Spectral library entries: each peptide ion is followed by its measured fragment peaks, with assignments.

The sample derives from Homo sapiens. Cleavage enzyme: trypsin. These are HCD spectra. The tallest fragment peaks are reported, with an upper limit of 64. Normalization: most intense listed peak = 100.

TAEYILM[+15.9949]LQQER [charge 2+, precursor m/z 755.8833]
104.949=4%;110.072=5%;113.614=3%;120.081=22%
123.255=4%;127.087=4%;129.102=9%;136.076=27% <immonium Y>
145.097=69% <a2>;147.112=5%;157.685=4%;158.093=6% <y1-NH3>
173.092=95% <b2>;173.129=5%;174.055=6%;175.119=37% <y1>
199.180=5%;201.087=14% <int(AE)>;201.122=6%;215.139=4%
229.119=6%;242.113=4%;242.150=4% <int(LQ)>;247.108=5%
249.159=22%;265.119=17% <int(EY-CO)>;276.167=18%;284.124=8% <b3-H2O>
293.113=33% <int(EY)>;302.135=87% <b3>;304.162=15% <y2>;318.144=6%
360.191=5%;364.151=7% <int(AEY)>;432.218=47% <y3>;437.200=6% <a4>
447.186=16% <b4-H2O>;456.245=5%;465.198=30% <b4>;543.259=5% <y4-NH3>
559.282=19%;560.282=66% <y4>;578.285=8% <b5>;640.360=8%
641.355=5%;673.363=64% <y5>;676.314=5%;724.380=6%
737.078=5%;737.359=6%;820.391=44% <y6>;869.484=87% <y7-CH4SO>
916.491=5%;933.481=100% <y7>;982.571=34% <y8-CH4SO>;1046.572=36% <y8>
1047.556=18%;1085.985=6%;1145.627=6% <y9-CH4SO>;1146.626=9% <y9-CH4SO isotope>
1209.624=18% <y9>;1338.652=6% <y10>;1436.401=5%
Estimated confidence: very strong

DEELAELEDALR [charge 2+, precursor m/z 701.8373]
101.072=13%;102.056=26% <immonium E>;110.072=24%;120.081=60%
129.103=32%;130.086=11%;136.076=41%;147.113=20%
158.093=6% <y1-NH3>;159.092=11%;169.133=11%;171.114=5%
173.129=6%;175.119=57% <y1>;178.053=23%;181.061=13%
183.149=16%;185.129=10% <int(LA)>;185.164=17%;187.144=16%
197.129=21%;199.072=9%;199.181=13%;201.087=10% <int(AE)>
201.124=17%;210.026=16%;211.145=16%;213.161=5%
215.139=25% <int(EL-CO)>;217.082=63% <a2>;225.123=11% <int(EL-H2O)>;226.119=11%
227.175=12%;228.133=9%;242.149=10%;243.134=11% <int(EL)>
245.077=100% <b2>;341.218=6%;345.225=10%;358.162=6% <int(LED)>
359.240=32% <y3>;374.119=71% <b3>;456.271=14%;473.286=12%
474.277=28%;487.202=10% <b4>;491.315=5%;534.317=5%
536.374=6%;586.369=5%;603.310=24% <y5>;605.323=11%
623.339=23%;640.361=14%;641.349=33%;658.371=33%
683.289=9%;694.377=5%;716.393=31% <y6>;797.462=12%
845.440=51% <y7>;916.475=79% <y8>;1029.564=24% <y9>;1158.594=9% <y10>
Estimated confidence: very strong